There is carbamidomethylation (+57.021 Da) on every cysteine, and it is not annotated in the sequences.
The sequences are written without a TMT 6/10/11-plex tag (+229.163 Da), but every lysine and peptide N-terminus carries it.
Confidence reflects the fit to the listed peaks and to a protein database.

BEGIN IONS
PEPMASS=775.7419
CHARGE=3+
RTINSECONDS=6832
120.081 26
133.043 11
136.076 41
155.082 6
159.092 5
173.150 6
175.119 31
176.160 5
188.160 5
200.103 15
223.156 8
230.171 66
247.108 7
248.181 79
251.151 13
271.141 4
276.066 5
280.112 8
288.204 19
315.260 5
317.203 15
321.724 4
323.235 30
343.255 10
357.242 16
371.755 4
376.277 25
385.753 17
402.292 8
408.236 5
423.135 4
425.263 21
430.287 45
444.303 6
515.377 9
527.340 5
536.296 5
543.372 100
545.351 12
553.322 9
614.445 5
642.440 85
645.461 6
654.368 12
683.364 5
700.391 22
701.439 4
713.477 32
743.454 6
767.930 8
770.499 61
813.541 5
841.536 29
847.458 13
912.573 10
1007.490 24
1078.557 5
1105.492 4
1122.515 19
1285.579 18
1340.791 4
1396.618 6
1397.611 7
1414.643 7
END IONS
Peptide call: SLLVAGAAQYDCFFQHLR
ID confidence: very high
PTMs: only the fixed ones; Molecular formula: C103[13C]4H162N27[15N]O28S; Theoretical neutral mass: 2324.1939 Da; Error: +4.3 ppm; Intensity explained: 72%; Bond coverage: 17 of 17; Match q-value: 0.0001; Protein: CLIP-associating protein 2 (Clasp2, Q8BRT1); Taxon: Mus musculus; Residues whose order the peaks leave open: none
Peaks accounted for:
y1 175.119
y2 288.204
y3 425.263
y4 553.322
y5 700.391
y6 847.458
y7 1007.490
y8 1122.515
y9 1285.579
b1 317.203
b2 430.287
b3 543.372
b4 642.440
b5 713.477
b6 770.499
b7 841.536
b8 912.573
y3-NH3 408.236
y4-NH3 536.296
y5-NH3 683.364
y8-NH3 1105.492
y10-NH3 1396.618
a2 402.292
a3 515.377
a4 614.445
a7 813.541
internal AQ 200.103
internal HL-CO 223.156
internal HL 251.151
internal AAQ 271.141
internal DC 276.066
internal DCF 423.135
imm. F 120.081
imm. C(cam) 133.043
imm. Y 136.076
whole tag 230.171
y10-NH3 M+1 1397.611

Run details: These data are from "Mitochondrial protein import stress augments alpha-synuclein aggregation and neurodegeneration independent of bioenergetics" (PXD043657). The sample was obtained from Mus musculus. Sample details: material: spinal cord, Triton X-100 insoluble fraction; extract: 0.5% Triton X-100 insoluble fraction. Proteolytic enzyme: trypsin. Mass spectrometer: Orbitrap Fusion Lumos.